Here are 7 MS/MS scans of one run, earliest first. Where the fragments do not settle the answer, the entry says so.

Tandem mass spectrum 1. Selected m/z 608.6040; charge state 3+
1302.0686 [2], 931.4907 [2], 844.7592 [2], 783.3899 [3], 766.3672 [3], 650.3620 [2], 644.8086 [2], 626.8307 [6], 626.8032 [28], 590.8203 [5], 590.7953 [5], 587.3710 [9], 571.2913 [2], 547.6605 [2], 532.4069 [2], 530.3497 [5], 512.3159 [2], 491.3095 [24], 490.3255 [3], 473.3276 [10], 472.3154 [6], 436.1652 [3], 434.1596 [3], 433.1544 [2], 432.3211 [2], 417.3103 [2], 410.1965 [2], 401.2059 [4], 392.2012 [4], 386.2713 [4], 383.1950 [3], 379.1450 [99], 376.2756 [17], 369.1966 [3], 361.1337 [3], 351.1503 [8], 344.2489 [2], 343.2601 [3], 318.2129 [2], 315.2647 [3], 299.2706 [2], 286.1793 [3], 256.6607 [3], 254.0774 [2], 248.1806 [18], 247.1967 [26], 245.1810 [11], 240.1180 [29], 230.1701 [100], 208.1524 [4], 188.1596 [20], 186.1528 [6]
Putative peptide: [TMT6plex]-RGS[Phospho]SS[Phospho]DEEGGPK[TMT6plex] (confidence 50%) / [TMT6plex]-RGS[Phospho]S[Phospho]SDEEGGPK[TMT6plex] (confidence 35%) / [TMT6plex]-RGSS[Phospho]S[Phospho]DEEGGPK[TMT6plex] (confidence 5%)
Positional isomers that this scan does not fully resolve.
Fragment ions under the best match: 230.1701: whole tag; 256.6607: b3-H3PO4 2+; 376.2756: y1; 386.2713: b1; 473.3276: y2; 512.3159: b3-H3PO4; 530.3497: y3; 587.3710: y4

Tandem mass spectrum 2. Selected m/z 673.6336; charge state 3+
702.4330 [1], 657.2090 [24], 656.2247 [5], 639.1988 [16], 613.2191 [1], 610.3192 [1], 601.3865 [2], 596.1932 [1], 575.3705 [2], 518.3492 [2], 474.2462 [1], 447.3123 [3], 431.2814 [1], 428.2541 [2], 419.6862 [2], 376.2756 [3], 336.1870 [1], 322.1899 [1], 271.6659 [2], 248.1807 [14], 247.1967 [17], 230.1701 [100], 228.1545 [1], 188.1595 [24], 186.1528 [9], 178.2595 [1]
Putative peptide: [TMT6plex]-S[Phospho]RSES[Phospho]ETSTM[Oxidation]AAK[TMT6plex] (confidence 45%) / [TMT6plex]-SRS[Phospho]ES[Phospho]ETSTM[Oxidation]AAK[TMT6plex] (confidence 30%)
Positional isomers that this scan does not fully resolve.
Fragment ions under the best match: 228.1545: b2-H3PO4 2+; 230.1701: whole tag; 271.6659: b3-H3PO4 2+; 336.1870: b4-H3PO4 2+; 376.2756: y1; 419.6862: b5-H3PO4 2+; 447.3123: y2; 518.3492: y3; 601.3865: y4-CH4SO; 702.4330: y5-CH4SO

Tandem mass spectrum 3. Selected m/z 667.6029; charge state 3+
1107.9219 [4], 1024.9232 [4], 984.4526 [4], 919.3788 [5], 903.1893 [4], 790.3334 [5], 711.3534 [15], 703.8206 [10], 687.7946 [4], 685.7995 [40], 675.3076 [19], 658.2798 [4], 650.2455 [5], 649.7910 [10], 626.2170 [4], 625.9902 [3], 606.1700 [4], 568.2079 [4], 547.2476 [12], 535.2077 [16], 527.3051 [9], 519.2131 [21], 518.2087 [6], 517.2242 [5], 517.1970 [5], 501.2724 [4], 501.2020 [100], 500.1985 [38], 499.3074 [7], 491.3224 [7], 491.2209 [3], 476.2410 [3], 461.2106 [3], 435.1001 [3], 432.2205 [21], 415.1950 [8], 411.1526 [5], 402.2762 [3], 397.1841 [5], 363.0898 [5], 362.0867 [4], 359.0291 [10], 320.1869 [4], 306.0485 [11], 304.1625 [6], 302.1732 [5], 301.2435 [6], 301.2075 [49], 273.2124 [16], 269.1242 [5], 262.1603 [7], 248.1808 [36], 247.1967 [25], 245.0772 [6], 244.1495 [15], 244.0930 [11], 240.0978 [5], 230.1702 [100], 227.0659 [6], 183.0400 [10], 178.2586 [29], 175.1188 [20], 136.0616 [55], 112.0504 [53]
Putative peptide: [TMT6plex]-APES[Phospho]DTGDEDQDQER (confidence 80%) / [TMT6plex]-APESDT[Phospho]GDEDQDQER (confidence 15%)
Positional isomers that this scan does not fully resolve.
Fragment ions under the best match: 175.1188: y1; 230.1702: whole tag; 273.2124: a1; 301.2075: b1; 304.1625: y2; 415.1950: y3-NH3; 432.2205: y3; 499.3074: a3; 527.3051: b3; 547.2476: y4; 658.2798: y5-NH3; 675.3076: y5; 711.3534: b5-H3PO4; 790.3334: y6; 919.3788: y7; 984.4526: b8-H3PO4

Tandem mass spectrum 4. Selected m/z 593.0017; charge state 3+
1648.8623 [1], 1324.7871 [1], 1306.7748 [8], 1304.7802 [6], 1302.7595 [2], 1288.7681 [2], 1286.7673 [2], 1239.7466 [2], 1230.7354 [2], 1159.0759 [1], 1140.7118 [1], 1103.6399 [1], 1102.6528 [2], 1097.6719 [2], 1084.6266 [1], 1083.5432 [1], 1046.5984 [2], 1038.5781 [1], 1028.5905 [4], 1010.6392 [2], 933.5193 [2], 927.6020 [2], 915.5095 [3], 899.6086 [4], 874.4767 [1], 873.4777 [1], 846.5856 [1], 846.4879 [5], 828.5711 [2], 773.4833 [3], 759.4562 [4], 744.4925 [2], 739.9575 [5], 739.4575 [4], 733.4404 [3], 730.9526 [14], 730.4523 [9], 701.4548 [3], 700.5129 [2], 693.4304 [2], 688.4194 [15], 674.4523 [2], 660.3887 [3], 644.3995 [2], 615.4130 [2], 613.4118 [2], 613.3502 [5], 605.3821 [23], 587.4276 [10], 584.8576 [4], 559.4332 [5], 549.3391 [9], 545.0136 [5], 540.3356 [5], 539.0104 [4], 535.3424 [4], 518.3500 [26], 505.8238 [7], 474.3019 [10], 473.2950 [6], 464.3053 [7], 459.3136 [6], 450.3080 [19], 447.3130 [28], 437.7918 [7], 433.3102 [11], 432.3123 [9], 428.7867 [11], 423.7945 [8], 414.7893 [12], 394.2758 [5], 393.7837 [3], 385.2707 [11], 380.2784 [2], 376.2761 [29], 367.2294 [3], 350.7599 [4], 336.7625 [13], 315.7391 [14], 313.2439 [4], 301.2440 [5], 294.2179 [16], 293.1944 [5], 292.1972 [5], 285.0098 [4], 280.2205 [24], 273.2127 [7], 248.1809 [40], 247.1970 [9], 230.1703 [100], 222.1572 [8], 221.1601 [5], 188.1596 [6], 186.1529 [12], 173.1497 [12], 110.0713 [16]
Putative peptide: [TMT6plex]-K[TMT6plex]LS[Phospho]SAM[Oxidation]SAAK[TMT6plex] (confidence 55%) / [TMT6plex]-K[TMT6plex]LSS[Phospho]AM[Oxidation]SAAK[TMT6plex] (confidence 45%)
Positional isomers that this scan does not fully resolve.
Fragment ions under the best match: 230.1703: whole tag; 294.2179: b1 2+; 350.7599: b2 2+; 376.2761: y1; 385.2707: b3-H3PO4 2+; 428.7867: b4-H3PO4 2+; 447.3130: y2; 464.3053: b5-H3PO4 2+; 518.3500: y3; 559.4332: a1; 587.4276: b1; 605.3821: y4; 688.4194: y5-CH4SO; 700.5129: b2; 759.4562: y6-CH4SO; 846.4879: y7-CH4SO; 927.6020: b5-H3PO4

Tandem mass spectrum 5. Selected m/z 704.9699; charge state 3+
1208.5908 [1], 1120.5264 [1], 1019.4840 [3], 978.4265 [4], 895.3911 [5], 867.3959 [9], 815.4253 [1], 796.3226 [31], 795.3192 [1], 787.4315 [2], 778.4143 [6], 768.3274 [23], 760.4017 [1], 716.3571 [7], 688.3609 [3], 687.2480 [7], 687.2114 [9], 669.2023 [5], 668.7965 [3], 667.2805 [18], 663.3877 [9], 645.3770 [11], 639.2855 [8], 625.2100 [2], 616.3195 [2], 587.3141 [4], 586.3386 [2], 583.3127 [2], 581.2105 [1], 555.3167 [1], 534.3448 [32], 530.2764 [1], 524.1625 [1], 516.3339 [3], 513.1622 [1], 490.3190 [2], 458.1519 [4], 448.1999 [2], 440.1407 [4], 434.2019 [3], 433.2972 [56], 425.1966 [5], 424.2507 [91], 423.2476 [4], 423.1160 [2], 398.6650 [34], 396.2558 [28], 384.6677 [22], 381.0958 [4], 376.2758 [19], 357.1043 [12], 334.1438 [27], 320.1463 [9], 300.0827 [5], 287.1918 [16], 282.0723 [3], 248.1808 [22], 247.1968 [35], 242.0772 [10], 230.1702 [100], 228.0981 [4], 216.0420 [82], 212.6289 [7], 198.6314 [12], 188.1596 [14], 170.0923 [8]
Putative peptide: [TMT6plex]-GHY[Phospho]EVTGS[Phospho]DDETGK[TMT6plex] (confidence 70%) / [TMT6plex]-GHY[Phospho]EVT[Phospho]GSDDETGK[TMT6plex] (confidence 30%)
Positional isomers that this scan does not fully resolve.
Fragment ions under the best match: 212.6289: b2 2+; 216.0420: immonium Y(ph); 230.1702: whole tag; 287.1918: b1; 334.1438: b3 2+; 376.2758: y1; 381.0958: HY[Phospho] internal; 396.2558: a2; 398.6650: b4 2+; 424.2507: b2; 433.2972: y2; 448.1999: b5 2+; 516.3339: y3-H2O; 534.3448: y3; 639.2855: a3; 645.3770: y4-H2O; 663.3877: y4; 667.2805: b3; 760.4017: y5-H2O; 768.3274: a4; 778.4143: y5; 796.3226: b4; 867.3959: a5; 895.3911: b5; 978.4265: b6-H2O; 1019.4840: y8-H3PO4; 1120.5264: y9-H3PO4

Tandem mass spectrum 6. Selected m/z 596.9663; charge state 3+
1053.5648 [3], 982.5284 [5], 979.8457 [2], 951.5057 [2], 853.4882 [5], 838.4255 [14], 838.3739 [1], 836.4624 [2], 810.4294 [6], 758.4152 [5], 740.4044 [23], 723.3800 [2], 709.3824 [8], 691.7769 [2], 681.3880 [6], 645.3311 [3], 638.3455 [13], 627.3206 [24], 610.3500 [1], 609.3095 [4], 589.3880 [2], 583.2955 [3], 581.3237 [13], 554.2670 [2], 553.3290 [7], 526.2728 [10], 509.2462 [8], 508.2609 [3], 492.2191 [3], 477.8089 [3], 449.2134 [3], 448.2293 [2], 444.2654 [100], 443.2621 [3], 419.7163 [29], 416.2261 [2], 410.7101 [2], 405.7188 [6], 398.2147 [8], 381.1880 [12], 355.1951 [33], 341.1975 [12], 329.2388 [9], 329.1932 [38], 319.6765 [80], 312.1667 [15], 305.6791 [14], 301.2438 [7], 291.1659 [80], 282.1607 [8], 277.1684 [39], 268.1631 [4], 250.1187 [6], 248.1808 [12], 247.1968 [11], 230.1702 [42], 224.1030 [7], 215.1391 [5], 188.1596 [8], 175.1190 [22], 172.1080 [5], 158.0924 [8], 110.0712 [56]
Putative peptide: [TMT6plex]-VDHGAEIITQS[Phospho]PGR (confidence 90%) / [TMT6plex]-VDHGAEIIT[Phospho]QSPGR (confidence 10%)
Positional isomers that this scan does not fully resolve.
Error: +0.0 ppm
Fragment ions under the best match: 110.0712: immonium H; 158.0924: y1-NH3; 175.1190: y1; 215.1391: IT internal; 230.1702: whole tag; 282.1607: b3-H2O 2+; 291.1659: b3 2+; 301.2438: a1; 312.1667: y3-NH3; 319.6765: b4 2+; 329.1932: y3; 329.2388: b1; 355.1951: b5 2+; 398.2147: y4-H3PO4; 410.7101: b6-H2O 2+; 419.7163: b6 2+; 444.2654: b2; 449.2134: y12 3+; 526.2728: y5-H3PO4; 553.3290: a3; 581.3237: b3; 610.3500: a4; 627.3206: y6-H3PO4; 638.3455: b4; 681.3880: a5; 709.3824: b5; 740.4044: y7-H3PO4; 810.4294: a6; 838.3739: y7; 838.4255: b6; 853.4882: y8-H3PO4; 951.5057: b7; 982.5284: y9-H3PO4; 1053.5648: y10-H3PO4

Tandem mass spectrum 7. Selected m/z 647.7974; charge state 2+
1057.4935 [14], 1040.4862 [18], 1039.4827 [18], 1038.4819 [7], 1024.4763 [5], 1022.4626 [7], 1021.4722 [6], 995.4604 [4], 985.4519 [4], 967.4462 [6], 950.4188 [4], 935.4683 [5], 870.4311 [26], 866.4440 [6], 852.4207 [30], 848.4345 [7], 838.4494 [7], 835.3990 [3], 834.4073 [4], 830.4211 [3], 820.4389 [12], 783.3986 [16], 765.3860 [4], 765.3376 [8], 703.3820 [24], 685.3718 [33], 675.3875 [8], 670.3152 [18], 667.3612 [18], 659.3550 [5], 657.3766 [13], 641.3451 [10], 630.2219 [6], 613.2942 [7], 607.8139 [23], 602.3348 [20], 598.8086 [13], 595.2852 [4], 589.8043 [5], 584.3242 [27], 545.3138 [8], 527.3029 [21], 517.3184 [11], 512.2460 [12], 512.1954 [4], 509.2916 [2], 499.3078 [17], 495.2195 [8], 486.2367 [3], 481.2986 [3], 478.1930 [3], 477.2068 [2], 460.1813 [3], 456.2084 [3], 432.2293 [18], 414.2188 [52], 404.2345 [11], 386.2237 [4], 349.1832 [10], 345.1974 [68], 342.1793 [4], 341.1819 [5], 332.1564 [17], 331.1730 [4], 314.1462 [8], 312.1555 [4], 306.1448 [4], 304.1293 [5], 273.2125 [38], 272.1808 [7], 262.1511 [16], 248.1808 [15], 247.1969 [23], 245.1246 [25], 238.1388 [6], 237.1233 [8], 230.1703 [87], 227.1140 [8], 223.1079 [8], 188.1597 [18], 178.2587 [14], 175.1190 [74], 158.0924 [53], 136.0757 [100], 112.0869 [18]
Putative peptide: [TMT6plex]-DS[Phospho]LGTYSSR (confidence 99%)
Error: -0.2 ppm
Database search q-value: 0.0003
Fragment ions: 112.0869: immonium R-NH3; 136.0757: immonium Y; 158.0924: y1-NH3; 175.1190: y1; 230.1703: whole tag; 245.1246: y2-NH3; 262.1511: y2; 331.1730: y3-H2O; 332.1564: y3-NH3; 345.1974: b1; 349.1832: y3; 414.2188: b2-H3PO4; 495.2195: y4-NH3; 512.1954: b2; 512.2460: y4; 527.3029: b3-H3PO4; 584.3242: b4-H3PO4; 595.2852: y5-H2O; 598.8086: precursor-H3PO4 2+; 613.2942: y5; 670.3152: y6; 685.3718: b5-H3PO4; 765.3376: b5-H2O; 765.3860: y7-H2O; 783.3986: y7; 848.4345: b6-H3PO4; 852.4207: y8-H3PO4; 935.4683: b7-H3PO4

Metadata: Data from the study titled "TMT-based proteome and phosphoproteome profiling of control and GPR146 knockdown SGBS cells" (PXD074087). Sample source (organism): Homo sapiens. Sample details: strain: SGBS; material: preadipocyte cells; extract: TiO2-enriched phosphopeptides; multiplexed conditions: control and GPR146 knockdown, 3 replicates each. Digestion: trypsin. Instrument: Orbitrap Fusion Lumos, HCD.